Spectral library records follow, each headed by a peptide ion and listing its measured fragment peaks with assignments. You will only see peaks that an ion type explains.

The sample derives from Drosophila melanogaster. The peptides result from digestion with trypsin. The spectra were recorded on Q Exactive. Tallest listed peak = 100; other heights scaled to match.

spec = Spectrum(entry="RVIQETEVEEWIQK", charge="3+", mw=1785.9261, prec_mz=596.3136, mz_values=[102.055, 120.081, 130.086, 147.112, 159.091, 258.144, 275.173, 369.260, 497.318, 626.359, 832.421, 856.450, 931.484], intensity_values=[49.9, 35.2, 41.0, 56.7, 43.3, 48.7, 22.2, 42.7, 47.1, 56.6, 63.5, 100.0, 27.2], assignment=["imm(E)", "b2-NH3++", "y1-NH3", "y1", "imm(W)", "y2-NH3", "y2", "b3", "b4", "b5", "y6", "b7", "y7"])
Posterior probability: 99%

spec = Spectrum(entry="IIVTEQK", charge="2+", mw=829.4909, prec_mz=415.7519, mz_values=[101.070, 129.102, 130.086, 147.113, 199.180, 227.175, 257.160, 258.145, 275.171, 386.203, 505.261, 604.330, 717.407], intensity_values=[11.3, 62.3, 21.8, 24.1, 100.0, 28.1, 5.8, 20.9, 18.1, 17.6, 35.4, 59.6, 6.7], assignment=["imm(Q)", "y1-H2O", "y1-NH3", "y1", "a2", "b2", "y2-H2O", "y2-NH3", "y2", "y3-H2O", "y4", "y5", "y6"])
Posterior probability: 99%

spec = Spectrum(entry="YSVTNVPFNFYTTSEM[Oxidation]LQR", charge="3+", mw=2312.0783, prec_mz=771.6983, mz_values=[120.081, 136.076, 175.119, 216.098, 217.134, 245.128, 251.102, 315.166, 359.171, 506.241, 563.297, 647.307, 664.330, 692.337, 715.373, 779.369, 880.416, 917.465, 981.469, 1144.528, 1169.542, 1332.636, 1649.754], intensity_values=[70.6, 92.0, 31.4, 18.6, 17.1, 19.2, 13.5, 14.7, 53.4, 25.8, 14.4, 18.7, 34.9, 23.5, 16.3, 54.5, 69.5, 51.6, 100.0, 43.5, 14.0, 34.9, 15.8], assignment=["imm(F)", "imm(Y)", "y1", "int. TN", "int. PF-CO", "int. PF", "b2", "int. VTN", "int. PFN", "int. PFNF", "y4", "b6-NH3", "b6", "y5", "y6-CH4SO", "y6", "y7", "y8-CH4SO", "y8", "y9", "b10", "b11", "y13"])
Posterior probability: 99%

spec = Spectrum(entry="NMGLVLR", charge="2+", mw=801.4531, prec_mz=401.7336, mz_values=[104.053, 158.093, 175.118, 218.095, 229.063, 246.091, 288.203, 387.269, 500.354, 557.376], intensity_values=[20.5, 6.6, 65.5, 40.4, 11.7, 16.5, 15.4, 41.2, 14.2, 100.0], assignment=["imm(M)", "y1-NH3", "y1", "a2", "b2-NH3", "b2", "y2", "y3", "y4", "y5"])
Posterior probability: 99%

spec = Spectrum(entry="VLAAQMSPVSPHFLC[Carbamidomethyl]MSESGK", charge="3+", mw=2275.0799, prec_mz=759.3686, mz_values=[101.070, 120.081, 129.102, 130.087, 147.113, 185.165, 197.129, 200.103, 213.160, 271.140, 284.196, 291.166, 788.371, 897.408, 952.918, 1058.468, 1195.525, 1292.576, 1575.731, 1662.762], intensity_values=[26.9, 30.4, 32.7, 16.3, 25.6, 99.1, 15.3, 27.8, 97.8, 34.5, 54.0, 19.0, 56.2, 37.9, 12.2, 11.6, 11.9, 38.7, 13.0, 100.0], assignment=["imm(Q)", "imm(F)", "y1-H2O", "y1-NH3", "y1", "a2", "int. PV", "int. AQ", "b2", "int. AAQ", "b3", "y3", "y14++", "y16++", "y17-NH3++", "y9", "y10", "y11", "y14", "y15"])
Posterior probability: 99%